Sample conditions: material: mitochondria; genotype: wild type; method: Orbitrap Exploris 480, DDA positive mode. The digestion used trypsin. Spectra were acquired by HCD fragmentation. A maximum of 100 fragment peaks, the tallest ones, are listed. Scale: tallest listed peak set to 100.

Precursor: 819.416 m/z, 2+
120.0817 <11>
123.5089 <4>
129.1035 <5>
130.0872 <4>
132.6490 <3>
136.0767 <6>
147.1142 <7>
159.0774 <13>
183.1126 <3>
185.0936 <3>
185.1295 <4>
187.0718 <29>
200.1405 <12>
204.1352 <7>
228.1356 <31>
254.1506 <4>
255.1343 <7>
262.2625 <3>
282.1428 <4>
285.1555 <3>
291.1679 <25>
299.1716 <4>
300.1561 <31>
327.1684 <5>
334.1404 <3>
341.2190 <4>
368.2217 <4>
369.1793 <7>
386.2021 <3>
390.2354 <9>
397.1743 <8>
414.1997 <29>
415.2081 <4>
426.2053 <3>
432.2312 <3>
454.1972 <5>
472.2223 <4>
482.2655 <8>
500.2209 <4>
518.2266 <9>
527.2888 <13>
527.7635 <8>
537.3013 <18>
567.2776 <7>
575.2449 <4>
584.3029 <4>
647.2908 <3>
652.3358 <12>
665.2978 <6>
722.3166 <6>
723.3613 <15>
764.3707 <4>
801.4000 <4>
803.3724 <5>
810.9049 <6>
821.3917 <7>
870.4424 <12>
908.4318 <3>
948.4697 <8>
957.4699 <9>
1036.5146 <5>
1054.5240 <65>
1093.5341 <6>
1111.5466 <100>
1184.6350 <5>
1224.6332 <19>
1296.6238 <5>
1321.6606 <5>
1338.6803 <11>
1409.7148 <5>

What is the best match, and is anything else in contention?
- DALNLGPSFADFVSGK | near certain, 99%

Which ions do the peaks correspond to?
ion	m/z
y1	147.1142
y2	204.1352
y3	291.1679
y4	390.2354
y5	537.3013
y6	652.3358
y7	723.3613
y8	870.4424
y9	957.4699
y10	1054.5240
y10 2+	527.7635
y11	1111.5466
y12	1224.6332
y13	1338.6803
b2	187.0718
b3	300.1561
b4	414.1997
b5	527.2888
b6	584.3029
y1-H2O	129.1035
y1-NH3	130.0872
y10-H2O	1036.5146
y11-H2O	1093.5341
y13-NH3	1321.6606
b3-H2O	282.1428
b4-NH3	397.1743
b6-NH3	567.2776
a2	159.0774
a4	386.2021
p-NH3 2+	810.9049
internal PS	185.0936
internal AL	185.1295
internal LN-CO	200.1405
internal LN	228.1356
internal NLG	285.1555
internal ALN	299.1716
internal FAD	334.1404
internal LNL	341.2190
internal PSFAD	518.2266
internal PSFADF	665.2978
imm(F)	120.0817

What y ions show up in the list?
y1, y2, y3, y4, y5, y6, y7, y8, y9, y10, y11, y12 and y13.

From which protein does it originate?
Lipoyl synthase, mitochondrial (LIP5, P32875), residues 83 to 98.